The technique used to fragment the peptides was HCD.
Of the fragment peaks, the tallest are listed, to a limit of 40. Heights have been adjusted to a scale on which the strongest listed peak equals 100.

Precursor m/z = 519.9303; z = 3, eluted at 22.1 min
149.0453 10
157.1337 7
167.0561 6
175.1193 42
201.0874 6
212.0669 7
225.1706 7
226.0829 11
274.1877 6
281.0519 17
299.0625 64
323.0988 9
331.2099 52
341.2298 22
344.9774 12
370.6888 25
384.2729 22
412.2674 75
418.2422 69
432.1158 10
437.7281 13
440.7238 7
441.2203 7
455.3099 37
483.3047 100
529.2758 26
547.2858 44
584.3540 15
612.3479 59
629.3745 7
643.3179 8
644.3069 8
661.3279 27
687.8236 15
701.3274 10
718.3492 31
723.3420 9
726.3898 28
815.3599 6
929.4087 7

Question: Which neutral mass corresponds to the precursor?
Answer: The m/z less the proton mass (1.00728), all multiplied by 3, is 1556.769 Da.

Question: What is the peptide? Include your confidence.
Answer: RIAAAENNGNESGVR (99%)

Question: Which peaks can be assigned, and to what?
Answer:
- 175.12: y1
- 274.19: y2
- 331.21: y3
- 418.24: y4
- 547.29: y5
- 661.33: y6
- 718.35: y7
- 341.23: b3
- 412.27: b4
- 483.30: b5
- 612.35: b6
- 726.39: b7
- 529.28: y5-H2O
- 643.32: y6-H2O
- 644.31: y6-NH3
- 815.36: y8-NH3
- 929.41: y9-NH3
- 384.27: a4
- 455.31: a5
- 584.35: a6
- 201.09: internal AE

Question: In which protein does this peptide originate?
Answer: Interferon-induced helicase C domain-containing protein 1 (IFIH1, Q9BYX4), residues 151 to 165.